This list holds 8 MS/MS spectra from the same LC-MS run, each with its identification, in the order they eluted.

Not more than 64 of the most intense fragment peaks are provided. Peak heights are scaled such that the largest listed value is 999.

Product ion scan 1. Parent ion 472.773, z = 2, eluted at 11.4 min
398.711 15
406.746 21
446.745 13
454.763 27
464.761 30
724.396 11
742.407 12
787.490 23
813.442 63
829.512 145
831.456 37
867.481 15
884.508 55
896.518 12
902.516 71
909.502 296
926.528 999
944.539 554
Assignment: DRARSRAL
Probability: 90%
Fragment annotation: 829.51: y7, 742.41: b6, 813.44: b7, 406.75: y7-NH3 2+, 724.40: b6-H2O, 398.71: b7-NH3 2+, 944.54: precursor

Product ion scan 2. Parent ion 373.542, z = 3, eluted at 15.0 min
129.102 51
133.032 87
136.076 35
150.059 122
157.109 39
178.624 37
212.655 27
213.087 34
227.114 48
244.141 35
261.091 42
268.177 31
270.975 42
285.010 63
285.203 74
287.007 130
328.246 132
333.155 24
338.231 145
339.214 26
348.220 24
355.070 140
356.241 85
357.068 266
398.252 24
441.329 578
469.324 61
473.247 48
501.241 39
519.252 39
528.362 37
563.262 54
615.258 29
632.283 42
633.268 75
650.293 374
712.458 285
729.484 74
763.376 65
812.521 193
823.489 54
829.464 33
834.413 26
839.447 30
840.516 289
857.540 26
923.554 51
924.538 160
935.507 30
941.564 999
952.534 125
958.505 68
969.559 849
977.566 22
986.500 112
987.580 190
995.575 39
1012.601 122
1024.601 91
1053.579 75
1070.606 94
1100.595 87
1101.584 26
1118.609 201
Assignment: RKALSRQEM
Probability: 99%
Fragment annotation: 150.06: y1, 563.26: y4, 650.29: y5, 763.38: y6, 834.41: y7, 285.20: b2, 356.24: b3, 178.62: b3 2+, 469.32: b4, 712.46: b6, 840.52: b7, 969.56: b8, 261.09: y2-H2O, 632.28: y5-H2O, 633.27: y5-NH3, 473.25: y8-NH3 2+, 268.18: b2-NH3, 338.23: b3-H2O, 339.21: b3-NH3, 348.22: b6-NH3 2+, 823.49: b7-NH3, 952.53: b8-NH3, 328.25: a3, 441.33: a4, 812.52: a7, 941.56: a8, 1118.61: precursor, 244.14: internal-SR, 501.24: internal-SRQE

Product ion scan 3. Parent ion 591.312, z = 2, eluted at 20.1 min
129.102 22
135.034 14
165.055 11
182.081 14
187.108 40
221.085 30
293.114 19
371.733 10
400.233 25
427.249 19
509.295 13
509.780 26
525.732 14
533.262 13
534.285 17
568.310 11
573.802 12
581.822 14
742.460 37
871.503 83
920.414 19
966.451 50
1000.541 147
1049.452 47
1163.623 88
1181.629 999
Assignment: KREVTKEEY
Probability: 90%
Fragment annotation: 182.08: y1, 742.46: b6, 371.73: b6 2+, 871.50: b7, 1000.54: b8, 293.11: y2-H2O, 427.25: b7-H2O 2+

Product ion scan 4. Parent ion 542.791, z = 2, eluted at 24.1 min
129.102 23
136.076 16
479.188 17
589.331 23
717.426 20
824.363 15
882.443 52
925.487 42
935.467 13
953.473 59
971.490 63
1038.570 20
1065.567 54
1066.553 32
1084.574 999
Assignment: (-17.03)-QQQKRTEAL
Probability: 90%
Fragment annotation: 589.33: y5, 717.43: y6, 882.44: b7, 953.47: b8, 935.47: b8-H2O, 925.49: a8, 1084.57: precursor

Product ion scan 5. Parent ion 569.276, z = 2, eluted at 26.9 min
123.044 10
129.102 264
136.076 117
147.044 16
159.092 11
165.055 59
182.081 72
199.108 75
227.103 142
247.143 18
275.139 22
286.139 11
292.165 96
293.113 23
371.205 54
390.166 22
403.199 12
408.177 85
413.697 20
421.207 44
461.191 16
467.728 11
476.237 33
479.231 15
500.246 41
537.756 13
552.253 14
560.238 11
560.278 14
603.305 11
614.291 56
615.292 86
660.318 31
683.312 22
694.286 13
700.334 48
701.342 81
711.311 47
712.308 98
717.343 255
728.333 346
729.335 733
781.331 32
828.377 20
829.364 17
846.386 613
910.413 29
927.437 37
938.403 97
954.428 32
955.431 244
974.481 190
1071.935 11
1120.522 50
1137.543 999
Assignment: YKEGGQRNW
Probability: 99%
Fragment annotation: 603.31: y4, 660.32: y5, 717.34: y6, 846.39: y7, 974.48: y8, 292.17: b2, 421.21: b3, 828.38: y7-H2O, 829.36: y7-NH3, 479.23: y8-NH3 2+, 275.14: b2-NH3, 403.20: b3-H2O, 1137.54: precursor, 136.08: imm. Y, 159.09: imm. W
Probably mixed in: RVDENNPEY, 2+, precursor 568.25. Ions: 182.08: y1, 371.21: b3, 408.18: y3, 500.25: b4, 614.29: b5, 728.33: b6, 954.43: b8

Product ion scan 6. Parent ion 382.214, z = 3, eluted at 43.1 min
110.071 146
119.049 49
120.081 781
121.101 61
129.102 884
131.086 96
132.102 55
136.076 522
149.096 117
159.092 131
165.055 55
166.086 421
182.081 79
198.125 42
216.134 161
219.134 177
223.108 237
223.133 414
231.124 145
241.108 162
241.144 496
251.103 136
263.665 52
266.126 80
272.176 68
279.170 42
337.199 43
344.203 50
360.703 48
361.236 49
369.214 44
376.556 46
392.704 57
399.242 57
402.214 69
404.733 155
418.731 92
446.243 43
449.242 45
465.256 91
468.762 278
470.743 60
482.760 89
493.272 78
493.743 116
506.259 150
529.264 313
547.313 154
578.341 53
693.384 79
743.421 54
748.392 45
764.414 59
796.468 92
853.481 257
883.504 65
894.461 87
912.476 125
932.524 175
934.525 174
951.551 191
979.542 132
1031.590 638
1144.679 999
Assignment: SKWLKHQAF
Probability: 85%
Fragment annotation: 166.09: y1, 743.42: y6, 465.26: y7 2+, 216.13: b2, 402.21: b3, 979.54: b8, 912.48: y7-NH3, 198.13: b2-H2O, 446.24: b7-NH3 2+, 951.55: a8, 110.07: imm. H, 120.08: imm. F, 159.09: imm. W

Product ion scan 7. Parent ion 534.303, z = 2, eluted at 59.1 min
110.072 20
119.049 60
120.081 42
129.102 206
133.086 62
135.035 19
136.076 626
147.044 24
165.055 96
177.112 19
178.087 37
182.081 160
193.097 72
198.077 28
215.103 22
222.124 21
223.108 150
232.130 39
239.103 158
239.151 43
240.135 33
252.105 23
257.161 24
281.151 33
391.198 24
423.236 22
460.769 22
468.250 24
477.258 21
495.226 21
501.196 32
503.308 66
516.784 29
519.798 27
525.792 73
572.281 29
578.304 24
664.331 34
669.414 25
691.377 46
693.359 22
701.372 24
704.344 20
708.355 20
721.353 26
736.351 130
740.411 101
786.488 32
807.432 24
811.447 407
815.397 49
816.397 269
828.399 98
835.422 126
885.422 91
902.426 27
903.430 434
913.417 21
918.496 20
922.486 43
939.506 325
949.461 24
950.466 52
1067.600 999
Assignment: KQAGFIRTF
Probability: 99%
Fragment annotation: 423.24: y3, 740.41: y6, 811.45: y7, 939.51: y8, 257.16: b2, 922.49: y8-NH3, 239.15: b2-H2O, 240.14: b2-NH3, 525.79: precursor-NH3 2+, 1067.60: precursor, 120.08: imm. F

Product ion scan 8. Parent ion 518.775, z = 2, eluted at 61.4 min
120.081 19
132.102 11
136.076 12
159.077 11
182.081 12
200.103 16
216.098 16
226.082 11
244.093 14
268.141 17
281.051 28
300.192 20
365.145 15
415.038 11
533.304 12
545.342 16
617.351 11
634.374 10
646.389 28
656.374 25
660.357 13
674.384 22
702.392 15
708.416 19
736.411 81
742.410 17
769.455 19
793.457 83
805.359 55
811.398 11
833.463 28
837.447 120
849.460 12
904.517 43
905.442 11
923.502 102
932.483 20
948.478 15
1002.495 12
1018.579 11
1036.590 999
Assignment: NEFIRGSTL
Probability: 90%
Alternative assignments: AQYEGRLSL (5%)
Fragment annotation for the leading candidate: 132.10: y1, 533.30: y5, 646.39: y6, 793.46: y7, 244.09: b2, 905.44: b8, 226.08: b2-H2O, 216.10: a2, 120.08: imm. F

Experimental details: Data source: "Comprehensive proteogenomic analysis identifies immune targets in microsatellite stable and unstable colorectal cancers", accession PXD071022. Source species: Homo sapiens. Experimental condition: material: primary tumor tissue (colon); clinical group: colorectal adenocarcinoma; extract: HLA class I peptides (W6/32 immunoprecipitation). No digest: the peptides were measured without adding a protease. Spectra from Orbitrap Ascend.